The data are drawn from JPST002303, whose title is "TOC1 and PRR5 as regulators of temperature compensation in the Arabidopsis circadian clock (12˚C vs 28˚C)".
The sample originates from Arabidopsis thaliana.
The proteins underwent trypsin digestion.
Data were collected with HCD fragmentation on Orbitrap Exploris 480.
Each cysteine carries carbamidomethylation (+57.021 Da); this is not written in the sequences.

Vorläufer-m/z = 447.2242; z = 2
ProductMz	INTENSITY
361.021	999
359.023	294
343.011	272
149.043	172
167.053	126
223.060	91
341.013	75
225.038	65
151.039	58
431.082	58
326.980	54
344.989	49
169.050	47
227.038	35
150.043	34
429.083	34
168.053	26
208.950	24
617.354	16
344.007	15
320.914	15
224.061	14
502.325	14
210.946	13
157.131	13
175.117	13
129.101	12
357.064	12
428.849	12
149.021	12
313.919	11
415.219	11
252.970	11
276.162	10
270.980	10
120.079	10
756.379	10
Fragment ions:
175.117,y1 +R
276.162,y2 +T
502.325,y4 +LI
617.354,y5 +D
Candidate peptides:
#1 M[+15.9949]EDLITR	good, 90%
Calculated monoisotopic mass: 892.4324 Da | Precursor error: +1.6 ppm | Order not shown by the fragments: M1-E2